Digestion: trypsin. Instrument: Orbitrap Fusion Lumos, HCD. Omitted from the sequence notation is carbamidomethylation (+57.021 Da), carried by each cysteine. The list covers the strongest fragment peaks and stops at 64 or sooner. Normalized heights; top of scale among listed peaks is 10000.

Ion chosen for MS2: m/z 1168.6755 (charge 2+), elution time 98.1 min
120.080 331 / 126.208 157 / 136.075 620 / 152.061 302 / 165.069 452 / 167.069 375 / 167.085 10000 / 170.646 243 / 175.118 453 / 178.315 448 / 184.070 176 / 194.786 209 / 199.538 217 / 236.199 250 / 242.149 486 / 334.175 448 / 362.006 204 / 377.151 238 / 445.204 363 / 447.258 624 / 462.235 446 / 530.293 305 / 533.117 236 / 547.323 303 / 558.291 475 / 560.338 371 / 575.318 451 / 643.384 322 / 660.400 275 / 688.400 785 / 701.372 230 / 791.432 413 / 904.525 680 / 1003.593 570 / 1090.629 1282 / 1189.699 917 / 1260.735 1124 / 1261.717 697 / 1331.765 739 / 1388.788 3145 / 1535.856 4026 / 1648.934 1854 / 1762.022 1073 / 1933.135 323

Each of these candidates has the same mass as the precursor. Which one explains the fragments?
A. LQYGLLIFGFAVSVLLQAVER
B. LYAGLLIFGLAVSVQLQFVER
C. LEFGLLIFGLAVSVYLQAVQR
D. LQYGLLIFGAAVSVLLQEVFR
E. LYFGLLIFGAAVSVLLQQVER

Select D (LQYGLLIFGAAVSVLLQEVFR).

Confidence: near certain, 99%
Assigned peaks: {"imm F": 120.08, "imm Y": 136.08, "y1": 175.12, "b2": 242.15, "int YGL": 334.18, "b4-17": 445.20, "int YGLL": 447.26, "b4": 462.24, "a5": 547.32, "b5-17": 558.29, "b5": 575.32, "b6": 688.40, "y6": 791.43, "y7": 904.53, "y8": 1003.59, "y9": 1090.63, "y10": 1189.70, "y11": 1260.74, "y12": 1331.77, "y13": 1388.79, "y14": 1535.86, "y15": 1648.93, "y16": 1762.02}